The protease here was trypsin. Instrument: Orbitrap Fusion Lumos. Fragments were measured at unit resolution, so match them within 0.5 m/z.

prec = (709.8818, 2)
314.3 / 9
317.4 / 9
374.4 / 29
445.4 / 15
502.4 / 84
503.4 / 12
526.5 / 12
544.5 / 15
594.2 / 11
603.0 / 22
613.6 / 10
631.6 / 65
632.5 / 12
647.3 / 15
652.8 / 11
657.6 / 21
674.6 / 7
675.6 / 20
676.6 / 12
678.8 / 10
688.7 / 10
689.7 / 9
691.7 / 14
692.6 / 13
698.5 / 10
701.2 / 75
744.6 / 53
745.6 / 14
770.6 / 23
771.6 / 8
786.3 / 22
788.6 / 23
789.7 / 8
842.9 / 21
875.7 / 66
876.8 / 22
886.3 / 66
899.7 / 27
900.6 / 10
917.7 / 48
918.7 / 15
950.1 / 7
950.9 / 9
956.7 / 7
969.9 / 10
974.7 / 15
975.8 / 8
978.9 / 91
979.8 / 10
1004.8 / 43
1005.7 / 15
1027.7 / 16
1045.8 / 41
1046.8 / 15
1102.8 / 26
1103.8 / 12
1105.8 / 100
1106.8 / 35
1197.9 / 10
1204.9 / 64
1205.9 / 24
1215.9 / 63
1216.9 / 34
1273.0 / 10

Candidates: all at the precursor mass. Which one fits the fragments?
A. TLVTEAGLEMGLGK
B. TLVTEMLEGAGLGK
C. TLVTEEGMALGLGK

TLVTEMLEGAGLGK, option B.

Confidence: 99%
Peak identities: 317.4: y3; 374.4: y4; 445.4: y5; 502.4: y6; 631.6: y7; 744.6: y8; 875.7: y9; 1004.8: y10; 1105.8: y11; 1204.9: y12; 314.3: b3; 544.5: b5; 675.6: b6; 788.6: b7; 917.7: b8; 974.7: b9; 1045.8: b10; 1102.8: b11; 1215.9: b12; 1273.0: b13; 613.6: y7-H2O; 526.5: b5-H2O; 657.6: b6-H2O; 770.6: b7-H2O; 899.7: b8-H2O; 956.7: b9-H2O; 1027.7: b10-H2O; 1197.9: b12-H2O; 701.2: precursor-H2O 2+; 503.4: y6 isotope; 632.5: y7 isotope; 745.6: y8 isotope; 789.7: b7 isotope; 876.8: y9 isotope; 900.6: b8-H2O isotope; 918.7: b8 isotope; 975.8: b9 isotope; 1005.7: y10 isotope; 1046.8: b10 isotope; 1103.8: b11 isotope; 1106.8: y11 isotope; 1205.9: y12 isotope; 1216.9: b12 isotope